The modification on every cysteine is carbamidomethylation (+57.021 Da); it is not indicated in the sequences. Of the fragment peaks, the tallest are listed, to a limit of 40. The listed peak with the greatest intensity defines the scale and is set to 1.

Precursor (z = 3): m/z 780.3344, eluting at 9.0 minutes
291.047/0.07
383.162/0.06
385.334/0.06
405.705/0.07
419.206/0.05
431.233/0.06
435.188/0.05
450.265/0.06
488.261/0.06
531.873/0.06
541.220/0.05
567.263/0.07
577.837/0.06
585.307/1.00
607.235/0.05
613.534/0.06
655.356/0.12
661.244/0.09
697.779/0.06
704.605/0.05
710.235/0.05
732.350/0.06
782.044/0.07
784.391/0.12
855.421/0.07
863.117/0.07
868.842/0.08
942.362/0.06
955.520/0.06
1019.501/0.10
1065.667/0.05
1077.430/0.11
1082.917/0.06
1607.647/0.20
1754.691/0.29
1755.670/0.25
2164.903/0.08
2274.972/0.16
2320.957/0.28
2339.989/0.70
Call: KQQAAQEAYDEDDDM[Oxidation]PGGAQR
Assignment confidence: 0.99
Modified residues: oxidation on M15
Molecular formula: C93H143N29O40S
Theoretical neutral mass: 2337.9768 Da
Precursor error: +2.0 ppm
Share of listed intensity explained: 49%
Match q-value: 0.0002
Neutral mass: 2337.981 Da
Stretches of unproven order: K1-A4, A5-Q6, G18-Q20
Peaks accounted for:
431.233 → y(4)
488.261 → y(5)
585.307 → y(6)
732.350 → y(7)
1077.430 → y(10)
661.244 → y(12)(2+)
942.362 → y(17)(2+)
655.356 → b(6)
784.391 → b(7)
855.421 → b(8)
567.263 → b(10)(2+)
1607.647 → b(14)
1754.691 → b(15)
2164.903 → b(20)
419.206 → b(8)-H2O(2+)
868.842 → b(15)-H2O(2+)

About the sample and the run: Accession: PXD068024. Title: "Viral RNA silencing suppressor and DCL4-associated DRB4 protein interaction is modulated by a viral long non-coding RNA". Taxon: Nicotiana benthamiana. The sample: material: leaf; treatment: TurboID-EYFP-p14 (bait); extract: streptavidin enrichment of biotinylated proteins; dose: 200 µM biotin; time: 40 h post-infiltration plus 6 h biotin; method: timsTOF Pro 2, DDA. Enzyme used for proteolysis: trypsin.